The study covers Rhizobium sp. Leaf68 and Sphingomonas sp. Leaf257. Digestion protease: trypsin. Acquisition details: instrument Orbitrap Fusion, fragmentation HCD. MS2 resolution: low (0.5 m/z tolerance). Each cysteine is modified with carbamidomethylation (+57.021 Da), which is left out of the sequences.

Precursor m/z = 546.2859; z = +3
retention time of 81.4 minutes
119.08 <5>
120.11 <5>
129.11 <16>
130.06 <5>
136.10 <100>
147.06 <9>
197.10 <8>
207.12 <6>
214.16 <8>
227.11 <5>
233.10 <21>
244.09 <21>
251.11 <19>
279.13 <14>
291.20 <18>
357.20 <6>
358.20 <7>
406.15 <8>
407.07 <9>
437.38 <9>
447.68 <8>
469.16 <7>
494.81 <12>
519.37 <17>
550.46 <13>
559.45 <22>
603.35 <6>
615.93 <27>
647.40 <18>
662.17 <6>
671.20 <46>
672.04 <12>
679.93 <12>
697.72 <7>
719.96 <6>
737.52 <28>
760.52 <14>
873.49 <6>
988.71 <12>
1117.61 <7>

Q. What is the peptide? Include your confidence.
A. YDQIEDLLKLDGSK
Probability correct: 99%

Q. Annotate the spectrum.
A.
129.11 y1-H2O
136.10 imm. Y
147.06 y1
251.11 a2
279.13 b2
291.20 y3
406.15 y4
407.07 b3
437.38 y8++
494.81 y9++
519.37 y5
550.46 y10-H2O++
559.45 y10++
615.93 y11++
647.40 y6
671.20 y12-H2O++
679.93 y12++
760.52 y7
873.49 y8
988.71 y9
1117.61 y10

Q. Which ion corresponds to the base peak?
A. The m/z 136.10 peak is imm. Y, meaning the immonium ion of tyrosine.

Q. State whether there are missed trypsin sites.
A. 1 missed, following K9.

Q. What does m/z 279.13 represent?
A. The peak at m/z 279.13 is b2: the first 2 residues (YD), charge 1+.